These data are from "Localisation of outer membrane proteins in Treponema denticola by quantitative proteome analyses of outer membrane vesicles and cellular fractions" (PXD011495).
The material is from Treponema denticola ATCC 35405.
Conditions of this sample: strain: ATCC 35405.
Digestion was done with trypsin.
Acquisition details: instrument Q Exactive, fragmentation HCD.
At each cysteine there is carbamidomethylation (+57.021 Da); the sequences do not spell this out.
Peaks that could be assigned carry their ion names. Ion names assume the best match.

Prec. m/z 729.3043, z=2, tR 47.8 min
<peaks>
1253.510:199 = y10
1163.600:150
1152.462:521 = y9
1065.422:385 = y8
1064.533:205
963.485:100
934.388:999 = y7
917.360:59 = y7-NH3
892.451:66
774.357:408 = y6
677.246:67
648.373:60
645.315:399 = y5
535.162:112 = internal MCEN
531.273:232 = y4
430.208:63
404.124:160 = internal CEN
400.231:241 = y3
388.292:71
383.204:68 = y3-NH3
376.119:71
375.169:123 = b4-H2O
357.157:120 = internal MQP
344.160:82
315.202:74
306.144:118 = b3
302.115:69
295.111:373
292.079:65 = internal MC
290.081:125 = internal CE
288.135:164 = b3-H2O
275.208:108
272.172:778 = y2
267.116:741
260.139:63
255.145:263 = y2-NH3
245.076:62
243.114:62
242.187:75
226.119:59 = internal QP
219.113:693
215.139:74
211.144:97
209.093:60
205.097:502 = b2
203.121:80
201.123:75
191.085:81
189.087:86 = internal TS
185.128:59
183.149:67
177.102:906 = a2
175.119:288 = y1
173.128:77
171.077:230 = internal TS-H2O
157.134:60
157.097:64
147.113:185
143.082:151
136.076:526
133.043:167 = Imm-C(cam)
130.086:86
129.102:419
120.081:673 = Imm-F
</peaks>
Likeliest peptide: GFTSMCENMQPR
Match confidence: 99%
Mods: only the fixed ones
Molecular formula: C58H92N18O20S3
Calculated mass: 1456.5897 Da
Intensity explained: 61%
Backbone bonds with an ion: 10 of 11
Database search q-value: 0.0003
Source protein: Adenylate/guanylate cyclase catalytic domain protein (TDE_0401, Q73QP2)
Location: 553-564
Measured neutral mass: 1456.594 Da
Stretches of unproven order: G1-F2